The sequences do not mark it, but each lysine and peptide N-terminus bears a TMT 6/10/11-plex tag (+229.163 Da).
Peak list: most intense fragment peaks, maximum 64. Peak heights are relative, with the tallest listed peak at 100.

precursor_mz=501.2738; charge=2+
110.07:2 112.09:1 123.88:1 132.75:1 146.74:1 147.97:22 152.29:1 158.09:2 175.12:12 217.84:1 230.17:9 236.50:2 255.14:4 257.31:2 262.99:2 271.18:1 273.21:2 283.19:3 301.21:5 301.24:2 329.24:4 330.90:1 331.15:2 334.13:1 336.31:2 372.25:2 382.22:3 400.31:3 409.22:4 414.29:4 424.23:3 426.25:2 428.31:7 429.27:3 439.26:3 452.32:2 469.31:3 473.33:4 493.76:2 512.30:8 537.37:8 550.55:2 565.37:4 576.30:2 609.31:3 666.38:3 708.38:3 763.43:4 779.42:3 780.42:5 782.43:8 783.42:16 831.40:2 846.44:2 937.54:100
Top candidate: AAGM[Oxidation]PGPR
Match confidence: 90%
Alternative assignments: -
Molecular formula: C39[13C]4H73N12[15N]O12S
Theoretical neutral mass: 1000.5327 Da
Source protein: Major vault protein (MVP, A0A8C0SNT7)
Peaks accounted for:
| m/z | ion |
|---|---|
| 175.12 | y1 +R |
| 426.25 | y4 +PGP |
| 301.21 | b1 +A |
| 372.25 | b2 +A |
| 429.27 | b3 +G |
| 576.30 | b4 +M[Oxidation] |
| 158.09 | y1-NH3 |
| 255.14 | y2-NH3 |
| 409.22 | y4-NH3 |
| 512.30 | b4-CH4SO |
| 666.38 | b6-CH4SO |
| 763.43 | b7-CH4SO |
| 273.21 | a1 |
| 112.09 | imm(R-NH3) |
| 230.17 | cleaved tag |

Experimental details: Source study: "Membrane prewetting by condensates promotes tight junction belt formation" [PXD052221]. The sample was sourced from Canis lupus familiaris. Conditions of this sample: strain: MDCK-II. Proteins were digested with trypsin. The mass spectrometer used for acquisition was Orbitrap Fusion Lumos.